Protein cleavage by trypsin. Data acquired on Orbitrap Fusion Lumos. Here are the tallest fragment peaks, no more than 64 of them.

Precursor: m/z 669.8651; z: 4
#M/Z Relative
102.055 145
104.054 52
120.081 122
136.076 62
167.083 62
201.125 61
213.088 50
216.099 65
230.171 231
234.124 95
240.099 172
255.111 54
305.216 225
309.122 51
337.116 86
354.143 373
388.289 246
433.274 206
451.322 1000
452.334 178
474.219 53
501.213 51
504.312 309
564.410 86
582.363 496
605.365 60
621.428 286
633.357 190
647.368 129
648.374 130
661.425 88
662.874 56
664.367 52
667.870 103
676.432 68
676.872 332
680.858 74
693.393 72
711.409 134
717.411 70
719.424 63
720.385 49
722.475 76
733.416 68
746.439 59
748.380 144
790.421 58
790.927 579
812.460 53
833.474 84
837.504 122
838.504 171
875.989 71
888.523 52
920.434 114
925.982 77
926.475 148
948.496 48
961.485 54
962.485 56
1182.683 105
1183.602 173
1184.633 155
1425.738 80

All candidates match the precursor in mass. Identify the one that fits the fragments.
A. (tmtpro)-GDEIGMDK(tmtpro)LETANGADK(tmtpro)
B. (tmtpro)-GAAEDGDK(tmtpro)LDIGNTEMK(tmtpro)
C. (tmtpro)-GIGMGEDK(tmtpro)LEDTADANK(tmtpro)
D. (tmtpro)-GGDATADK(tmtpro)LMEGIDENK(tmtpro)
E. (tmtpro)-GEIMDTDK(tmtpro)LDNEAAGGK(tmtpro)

Choice B, (tmtpro)-GAAEDGDK(tmtpro)LDIGNTEMK(tmtpro). Matched fragment ions of the b and y series: 1 for A, 13 for B, 1 for C, 3 for D and 1 for E.

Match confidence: very strong, 99%
Ion assignments: 102.055 = E immonium; 104.054 = M immonium; 216.099 = internal NT; 305.216 = tag ion; 433.274 = b2; 451.322 = y1; 504.312 = b3; 582.363 = y2; 605.365 = a4; 633.357 = b4; 661.425 = internal DK(tmtpro)L; 667.870 = b8-18^2; 676.872 = b8^2; 693.393 = y3-18; 711.409 = y3; 720.385 = a5; 733.416 = b9^2; 748.380 = b5; 790.927 = b10^2; 812.460 = y4; 875.989 = b12^2; 920.434 = b7